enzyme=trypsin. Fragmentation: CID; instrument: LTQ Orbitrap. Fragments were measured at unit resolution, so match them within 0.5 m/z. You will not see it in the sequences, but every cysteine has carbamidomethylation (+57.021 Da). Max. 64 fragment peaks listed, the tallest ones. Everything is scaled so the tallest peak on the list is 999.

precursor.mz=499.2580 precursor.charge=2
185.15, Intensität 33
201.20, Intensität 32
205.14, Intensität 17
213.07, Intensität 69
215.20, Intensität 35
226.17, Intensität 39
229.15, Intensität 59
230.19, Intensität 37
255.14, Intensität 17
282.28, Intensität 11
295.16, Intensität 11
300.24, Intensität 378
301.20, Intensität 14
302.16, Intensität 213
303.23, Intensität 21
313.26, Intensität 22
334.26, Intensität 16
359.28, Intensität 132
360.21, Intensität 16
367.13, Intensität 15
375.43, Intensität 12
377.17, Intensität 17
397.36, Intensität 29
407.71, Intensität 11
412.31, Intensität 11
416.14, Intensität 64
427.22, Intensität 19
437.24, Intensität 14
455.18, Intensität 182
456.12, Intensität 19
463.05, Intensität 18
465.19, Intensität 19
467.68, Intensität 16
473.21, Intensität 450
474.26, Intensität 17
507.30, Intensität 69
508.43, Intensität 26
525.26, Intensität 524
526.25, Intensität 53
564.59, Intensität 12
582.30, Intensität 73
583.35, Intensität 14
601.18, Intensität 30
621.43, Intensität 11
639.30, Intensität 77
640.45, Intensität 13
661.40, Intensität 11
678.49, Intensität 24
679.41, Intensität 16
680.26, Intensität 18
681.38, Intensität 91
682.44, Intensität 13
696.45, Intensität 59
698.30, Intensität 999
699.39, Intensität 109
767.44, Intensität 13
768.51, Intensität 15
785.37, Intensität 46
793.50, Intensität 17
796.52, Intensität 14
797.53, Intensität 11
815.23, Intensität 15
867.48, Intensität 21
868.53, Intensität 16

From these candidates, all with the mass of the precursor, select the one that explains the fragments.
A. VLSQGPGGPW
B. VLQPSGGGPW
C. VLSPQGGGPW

Pick C, VLSPQGGGPW.

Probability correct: 99%
Matched peaks: [(185.15, "a2"), (213.07, "b2"), (300.24, "b3"), (302.16, "y2"), (359.28, "y3"), (360.21, "y3 13C"), (397.36, "b4"), (416.14, "y4"), (455.18, "y5-H2O"), (456.12, "y5-H2O 13C"), (473.21, "y5"), (474.26, "y5 13C"), (507.30, "b5-H2O"), (508.43, "b5-H2O 13C"), (525.26, "b5"), (526.25, "b5 13C"), (582.30, "b6"), (583.35, "b6 13C"), (601.18, "y6"), (639.30, "b7"), (640.45, "b7 13C"), (678.49, "b8-H2O"), (681.38, "y7-NH3"), (682.44, "y7-NH3 13C"), (696.45, "b8"), (698.30, "y7"), (699.39, "y7 13C"), (785.37, "y8")]